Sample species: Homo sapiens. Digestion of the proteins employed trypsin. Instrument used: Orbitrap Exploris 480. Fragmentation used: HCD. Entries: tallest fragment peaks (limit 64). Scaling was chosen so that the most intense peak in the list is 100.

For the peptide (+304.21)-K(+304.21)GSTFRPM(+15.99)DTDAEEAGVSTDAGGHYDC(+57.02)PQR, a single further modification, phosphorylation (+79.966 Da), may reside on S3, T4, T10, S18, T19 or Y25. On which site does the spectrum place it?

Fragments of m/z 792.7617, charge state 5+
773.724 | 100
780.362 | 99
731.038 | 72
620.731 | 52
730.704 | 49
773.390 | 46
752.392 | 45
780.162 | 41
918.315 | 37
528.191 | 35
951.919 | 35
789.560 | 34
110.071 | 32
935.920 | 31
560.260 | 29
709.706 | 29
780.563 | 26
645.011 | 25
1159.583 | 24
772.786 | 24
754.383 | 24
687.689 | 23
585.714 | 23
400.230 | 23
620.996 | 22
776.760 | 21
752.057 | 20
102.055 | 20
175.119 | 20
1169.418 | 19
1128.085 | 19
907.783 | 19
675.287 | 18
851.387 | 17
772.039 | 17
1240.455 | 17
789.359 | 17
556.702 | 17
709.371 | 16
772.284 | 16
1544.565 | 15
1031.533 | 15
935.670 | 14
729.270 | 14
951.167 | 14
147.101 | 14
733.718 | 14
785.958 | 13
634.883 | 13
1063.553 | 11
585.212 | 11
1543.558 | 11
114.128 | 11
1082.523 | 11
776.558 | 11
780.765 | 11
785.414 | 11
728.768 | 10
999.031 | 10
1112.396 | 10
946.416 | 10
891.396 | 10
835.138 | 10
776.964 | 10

So it is Y25: (+304.21)-K(+304.21)GSTFRPM(+15.99)DTDAEEAGVSTDAGGHY(+79.97)DC(+57.02)PQR. For y7^2+ at 528.191, y10^2+ at 620.731 and y6 at 918.315, Y25 gives a match and placement on T19 gives none. The assignment to Y25 agrees with y7^2+ at 528.191, y10^2+ at 620.731 and y6 at 918.315, while the assignment to S18 does not. For y10^2+ at 620.731, b14^3+ at 730.704 and b16^3+ at 773.390, Y25 gives a match and placement on T10 gives none.

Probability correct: 98%
Fragment assignments: 102.06 [imm. E] | 110.07 [imm. H] | 175.12 [y1] | 400.23 [y3] | 528.19 [y7^2+] | 556.70 [y8^2+] | 560.26 [y4] | 585.21 [y9^2+] | 620.73 [y10^2+] | 621.00 [b11^3+] | 634.88 [b6-NH3^2+] | 675.29 [y5] | 687.69 [b13^3+] | 728.77 [y12^2+] | 729.27 [y12^2+ isotope] | 730.70 [b14^3+] | 731.04 [b14^3+ isotope] | 754.38 [b15^3+] | 772.28 [y13^2+] | 772.79 [y13^2+ isotope] | 773.39 [b16^3+] | 773.72 [b16^3+ isotope] | 789.36 [precursor-NH3^5+] | 789.56 [precursor-NH3^5+ isotope] | 918.32 [y6] | 1112.40 [y8] | 1159.58 [b16^2+] | 1169.42 [y9] | 1240.46 [y10] | 1543.56 [y13] | 1544.57 [y13 isotope]